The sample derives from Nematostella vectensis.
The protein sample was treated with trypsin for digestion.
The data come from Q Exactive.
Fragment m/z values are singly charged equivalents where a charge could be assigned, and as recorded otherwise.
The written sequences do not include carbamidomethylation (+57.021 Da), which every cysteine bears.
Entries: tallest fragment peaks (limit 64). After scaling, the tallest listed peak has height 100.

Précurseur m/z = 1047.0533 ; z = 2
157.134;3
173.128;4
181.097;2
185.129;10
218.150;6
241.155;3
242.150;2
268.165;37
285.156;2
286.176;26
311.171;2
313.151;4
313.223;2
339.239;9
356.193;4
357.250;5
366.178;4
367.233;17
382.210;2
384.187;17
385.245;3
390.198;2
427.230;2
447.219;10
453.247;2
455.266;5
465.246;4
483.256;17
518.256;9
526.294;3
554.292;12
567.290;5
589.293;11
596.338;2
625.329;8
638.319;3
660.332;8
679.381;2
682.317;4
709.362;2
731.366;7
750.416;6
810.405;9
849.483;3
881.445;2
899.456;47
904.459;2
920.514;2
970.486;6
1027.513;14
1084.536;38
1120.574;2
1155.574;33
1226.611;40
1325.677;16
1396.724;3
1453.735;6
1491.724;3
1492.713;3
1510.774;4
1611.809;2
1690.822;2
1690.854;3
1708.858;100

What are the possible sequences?
LATVPTGGAVAAGGAPAAAAAGGDAK, 0.99

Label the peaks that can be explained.
157.134	a2
185.129	b2
218.150	y2
242.150	internal-AVA
268.165	b3-18
285.156	internal-GGAV
286.176	b3
311.171	internal-APAA
313.151	internal-PTGG
357.250	a4
367.233	b4-18
382.210	internal-PAAAA
384.187	internal-PTGGA
385.245	b4
390.198	y4
447.219	y5
453.247	internal-PAAAAA
483.256	internal-PTGGAV
518.256	y6
589.293	y7
660.332	y8
679.381	b8-18
731.366	y9
750.416	b9-18
849.483	b10-18
881.445	y11-18
899.456	y11
904.459	y23^2+
920.514	b11-18
970.486	y12
1027.513	y13
1084.536	y14
1155.574	y15
1226.611	y16
1325.677	y17
1396.724	y18
1453.735	y19
1611.809	y21
1690.854	y22-18
1708.858	y22

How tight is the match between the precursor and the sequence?
m/z calculated: 1047.0529. Resulting error: +0.4 ppm.

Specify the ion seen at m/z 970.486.
Ion y12 is the peak at m/z 970.486: the last 12 residues (APAAAAAGGDAK), charge 1+.